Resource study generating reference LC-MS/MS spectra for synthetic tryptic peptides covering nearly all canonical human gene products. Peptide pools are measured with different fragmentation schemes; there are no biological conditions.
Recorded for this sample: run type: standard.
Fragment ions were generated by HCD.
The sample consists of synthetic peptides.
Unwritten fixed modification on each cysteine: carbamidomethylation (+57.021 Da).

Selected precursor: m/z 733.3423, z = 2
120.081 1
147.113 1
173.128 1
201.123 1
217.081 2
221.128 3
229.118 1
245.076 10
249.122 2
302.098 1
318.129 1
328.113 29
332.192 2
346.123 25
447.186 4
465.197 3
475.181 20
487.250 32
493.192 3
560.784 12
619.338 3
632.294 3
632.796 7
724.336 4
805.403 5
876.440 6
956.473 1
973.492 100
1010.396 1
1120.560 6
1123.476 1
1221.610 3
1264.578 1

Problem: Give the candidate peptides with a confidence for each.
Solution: DETFPAADSSIGQK (prob. 99%)

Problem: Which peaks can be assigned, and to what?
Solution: [(120.081, "F immonium"), (147.113, "y1"), (173.128, "int(SI-CO)"), (201.123, "int(SI)"), (217.081, "a2"), (221.128, "int(TF-CO)"), (245.076, "b2"), (249.122, "int(TF)"), (318.129, "a3"), (328.113, "b3-H2O"), (332.192, "y3"), (346.123, "b3"), (465.197, "a4"), (475.181, "b4-H2O"), (487.250, "y10²⁺"), (493.192, "b4"), (560.784, "y11²⁺"), (619.338, "y6"), (724.336, "prec-H2O²⁺"), (805.403, "y8"), (876.440, "y9"), (956.473, "y10-NH3"), (973.492, "y10"), (1120.560, "y11"), (1221.610, "y12")]

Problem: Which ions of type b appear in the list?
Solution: b2, b3 and b4.

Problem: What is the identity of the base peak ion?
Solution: m/z 973.492 = y10; the last 10 residues (PAADSSIGQK), charge 1+.